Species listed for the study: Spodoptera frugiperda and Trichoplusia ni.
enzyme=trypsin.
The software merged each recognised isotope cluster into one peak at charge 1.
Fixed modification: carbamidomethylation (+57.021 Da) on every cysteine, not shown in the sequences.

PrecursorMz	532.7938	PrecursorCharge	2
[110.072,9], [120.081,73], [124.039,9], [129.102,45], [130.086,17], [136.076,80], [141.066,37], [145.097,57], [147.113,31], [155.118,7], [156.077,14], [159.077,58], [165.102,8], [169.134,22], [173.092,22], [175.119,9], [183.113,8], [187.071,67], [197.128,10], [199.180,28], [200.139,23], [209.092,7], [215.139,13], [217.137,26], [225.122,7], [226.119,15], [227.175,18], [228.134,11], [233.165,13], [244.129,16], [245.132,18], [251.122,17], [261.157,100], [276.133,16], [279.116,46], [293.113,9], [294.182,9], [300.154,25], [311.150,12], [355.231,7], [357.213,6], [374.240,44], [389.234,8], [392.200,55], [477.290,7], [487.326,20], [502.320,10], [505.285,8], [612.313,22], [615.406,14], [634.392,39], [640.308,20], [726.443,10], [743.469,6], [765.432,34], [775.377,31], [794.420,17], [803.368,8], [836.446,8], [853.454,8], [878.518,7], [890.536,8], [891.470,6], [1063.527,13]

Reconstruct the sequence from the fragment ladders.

The precursor has m/z 532.7938 and charge 2+, which gives a neutral mass of 1063.573 Da.

y series, reading in from the C-terminus, initial value water plus a proton (19.018):
y1 147.113: +128.095 = K
y2 261.157: +114.044 = N
y3 374.240: +113.083 = L/I
y4 487.326: +113.086 = L/I
y5 634.392: +147.066 = F
y6 765.432: +131.040 = M
y7 878.518: +113.086 = L/I
Last y -> MH+ (whole peptide): 186.06 = a gap that could be W, or A + D, or E + G

In the b series, reading runs from the N-terminus and begins at a proton (1.007):
b ion 187.071: +186.064 = a gap that could be W, or A + D, or E + G
b ion 300.154: +113.083 = L/I

Result: [186.064 Da]LMFLLNK, incomplete where a mass is shown. L = Leu or Ile.

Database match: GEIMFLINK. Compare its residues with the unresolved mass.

GE accounts for the 186.064 gap (calc. 186.064).
Whole peptide: calculated 1063.574 Da, measured 1063.573.

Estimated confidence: almost certain
What each peak is:
120.081  Imm-F
129.102  y1-H2O
130.086  y1-NH3
147.113  y1
159.077  a2
187.071  b2
244.129  y2-NH3
261.157  y2
300.154  b3
357.213  y3-NH3
374.240  y3
392.200  int. IMF
487.326  y4
505.285  int. IMFL
634.392  y5
765.432  y6
878.518  y7